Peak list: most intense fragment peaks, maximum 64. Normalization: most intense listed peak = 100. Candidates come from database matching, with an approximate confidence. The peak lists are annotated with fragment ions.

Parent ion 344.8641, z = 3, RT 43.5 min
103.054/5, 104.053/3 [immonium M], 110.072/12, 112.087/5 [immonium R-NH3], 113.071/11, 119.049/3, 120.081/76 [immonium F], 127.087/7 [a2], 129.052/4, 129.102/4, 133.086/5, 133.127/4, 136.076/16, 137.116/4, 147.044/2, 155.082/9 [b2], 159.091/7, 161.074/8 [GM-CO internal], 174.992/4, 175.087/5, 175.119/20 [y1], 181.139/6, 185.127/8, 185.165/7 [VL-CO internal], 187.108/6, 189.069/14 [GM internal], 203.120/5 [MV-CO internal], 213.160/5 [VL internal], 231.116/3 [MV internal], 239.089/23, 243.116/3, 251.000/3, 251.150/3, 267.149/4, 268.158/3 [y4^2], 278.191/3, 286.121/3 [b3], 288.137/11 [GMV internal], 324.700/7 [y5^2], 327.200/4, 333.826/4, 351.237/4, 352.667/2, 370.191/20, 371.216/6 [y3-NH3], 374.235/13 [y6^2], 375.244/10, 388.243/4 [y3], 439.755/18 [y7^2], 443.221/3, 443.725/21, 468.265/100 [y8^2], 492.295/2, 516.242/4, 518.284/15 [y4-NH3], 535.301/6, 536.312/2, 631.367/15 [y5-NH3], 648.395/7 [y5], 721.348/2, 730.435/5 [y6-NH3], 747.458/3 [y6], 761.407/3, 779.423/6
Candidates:
1. PGMVLFGRR (prob. 0.99)
Calculated mass: 1031.5699 Da
Error: +0.6 ppm
Intensity explained: 61%
Backbone bonds with an ion: 7 of 8
Taxon: Homo sapiens
Observed mass: 1031.570 Da

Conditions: In terms of species, the sample is from Homo sapiens. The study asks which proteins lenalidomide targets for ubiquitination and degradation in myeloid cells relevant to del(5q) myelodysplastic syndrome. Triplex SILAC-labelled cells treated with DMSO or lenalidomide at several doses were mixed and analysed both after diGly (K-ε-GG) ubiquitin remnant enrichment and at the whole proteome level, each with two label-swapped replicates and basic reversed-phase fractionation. Sample details: extract: whole proteome; method: triplex SILAC (light/medium/heavy), basic reversed-phase fractionation, Q Exactive; silac mix: light DMSO, medium lenalidomide 1 uM, heavy lenalidomide 10 uM; fraction: 02. Protein cleavage by trypsin. Acquired with HCD fragmentation.